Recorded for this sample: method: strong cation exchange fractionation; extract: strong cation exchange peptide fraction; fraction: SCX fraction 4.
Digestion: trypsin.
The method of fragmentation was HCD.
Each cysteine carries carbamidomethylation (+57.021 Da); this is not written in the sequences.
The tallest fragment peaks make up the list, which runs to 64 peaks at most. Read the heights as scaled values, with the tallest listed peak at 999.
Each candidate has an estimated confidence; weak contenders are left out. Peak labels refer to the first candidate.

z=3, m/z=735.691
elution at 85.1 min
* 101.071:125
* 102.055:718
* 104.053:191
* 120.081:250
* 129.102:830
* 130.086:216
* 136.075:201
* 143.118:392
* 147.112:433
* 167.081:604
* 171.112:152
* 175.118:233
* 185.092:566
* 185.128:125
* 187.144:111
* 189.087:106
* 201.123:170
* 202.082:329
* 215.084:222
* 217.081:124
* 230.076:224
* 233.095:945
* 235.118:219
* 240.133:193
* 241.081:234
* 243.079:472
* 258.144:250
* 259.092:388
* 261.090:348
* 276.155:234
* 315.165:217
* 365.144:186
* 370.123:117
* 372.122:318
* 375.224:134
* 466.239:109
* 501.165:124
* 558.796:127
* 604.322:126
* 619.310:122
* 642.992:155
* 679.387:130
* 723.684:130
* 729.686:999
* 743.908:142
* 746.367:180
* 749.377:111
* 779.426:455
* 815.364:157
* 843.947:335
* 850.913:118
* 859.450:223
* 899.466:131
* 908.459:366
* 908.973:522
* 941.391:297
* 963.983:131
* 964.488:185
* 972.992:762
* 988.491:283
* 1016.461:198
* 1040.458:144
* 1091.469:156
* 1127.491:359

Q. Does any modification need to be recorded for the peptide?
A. No modification to report.

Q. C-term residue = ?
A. Lysine, written K.

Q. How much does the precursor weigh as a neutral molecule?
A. 2204.051 Da = 3 × (m/z − 1.00728).

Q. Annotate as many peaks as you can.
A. 147.112 y1 +K; 276.155 y2 +E; 375.224 y3 +V; 746.367 y6 +QNE; 859.450 y7 +L; 988.491 y8 +E; 558.796 y9^2 +K; 679.387 y11^2 +KL; 743.908 y12^2 +E; 779.426 y13^2 +A; 843.947 y14^2 +E; 972.992 y16^2 +EE; 261.090 b2 +EM; 129.102 y1-H2O; 130.086 y1-NH3; 258.144 y2-H2O; 899.466 y15-H2O^2; 963.983 y16-H2O^2; 243.079 b2-H2O; 372.122 b3-H2O; 501.165 b4-H2O; 102.055 a1; 233.095 a2; 729.686 p-H2O^3; 241.081 internal-EE-H2O; 259.092 internal-EE; 101.071 imm(Q); 104.053 imm(M); 964.488 y16-H2O^2+i

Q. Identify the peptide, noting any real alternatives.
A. EMEEEAEKLKELQNEVEK (confidence 99%)

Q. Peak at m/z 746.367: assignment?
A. At m/z 746.367 the ion is y6, which denotes the last 6 residues (QNEVEK), charge 1+.

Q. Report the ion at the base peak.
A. At m/z 729.686 the ion is p-H2O^3, which denotes the whole peptide after loss of water.

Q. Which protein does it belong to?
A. Polyadenylate-binding protein 2 (PABPN1, Q86U42), residues 128 to 145.

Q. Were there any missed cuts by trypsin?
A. Missed cleavage count: 2; located after K8 and K10.